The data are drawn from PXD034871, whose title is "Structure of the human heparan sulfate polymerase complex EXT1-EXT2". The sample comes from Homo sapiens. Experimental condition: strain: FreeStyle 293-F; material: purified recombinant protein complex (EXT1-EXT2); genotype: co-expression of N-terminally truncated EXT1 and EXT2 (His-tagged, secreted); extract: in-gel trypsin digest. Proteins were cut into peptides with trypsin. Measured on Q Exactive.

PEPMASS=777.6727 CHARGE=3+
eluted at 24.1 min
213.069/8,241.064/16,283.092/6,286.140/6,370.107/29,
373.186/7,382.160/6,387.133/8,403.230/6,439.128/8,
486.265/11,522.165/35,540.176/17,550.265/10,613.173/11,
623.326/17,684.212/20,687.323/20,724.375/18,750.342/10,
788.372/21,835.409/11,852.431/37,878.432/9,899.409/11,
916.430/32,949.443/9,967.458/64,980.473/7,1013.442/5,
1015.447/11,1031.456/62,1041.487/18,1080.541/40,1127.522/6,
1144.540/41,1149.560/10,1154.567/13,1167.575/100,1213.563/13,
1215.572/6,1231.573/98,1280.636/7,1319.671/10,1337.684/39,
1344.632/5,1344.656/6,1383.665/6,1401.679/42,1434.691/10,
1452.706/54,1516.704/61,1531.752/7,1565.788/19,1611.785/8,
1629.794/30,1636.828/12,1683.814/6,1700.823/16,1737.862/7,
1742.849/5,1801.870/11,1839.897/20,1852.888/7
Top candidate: C[Pyro-carbamidomethyl]PEC[Carbamidomethyl]TAIDGLSLDQTHM[Oxidation]VER (confidence 0.70)
Observed mass: 2329.996 Da
Assignments:
  213.069 a2
  241.064 b2
  286.140 internal IDG
  370.107 b3
  387.133 internal PEC[Carbamidomethyl]
  403.230 y3
  486.265 y4-CH4SO
  550.265 y4
  613.173 b5-H2O
  623.326 y5-CH4SO
  684.212 b6-H2O
  687.323 y5
  724.375 y6-CH4SO
  750.342 y13-NH3^2+
  788.372 y6
  852.431 y7-CH4SO
  899.409 y7-NH3
  916.430 y7
  967.458 y8-CH4SO
  1013.442 y8-H2O
  1031.456 y8
  1080.541 y9-CH4SO
  1127.522 y9-NH3
  1144.540 y9
  1167.575 y10-CH4SO
  1213.563 y10-H2O
  1231.573 y10
  1337.684 y12-CH4SO
  1344.656 y11
  1383.665 y12-H2O
  1401.679 y12
  1452.706 y13-CH4SO
  1516.704 y13
  1565.788 y14-CH4SO
  1611.785 y14-H2O
  1629.794 y14
  1636.828 y15-CH4SO
  1683.814 y15-NH3
  1700.823 y15
  1801.870 y16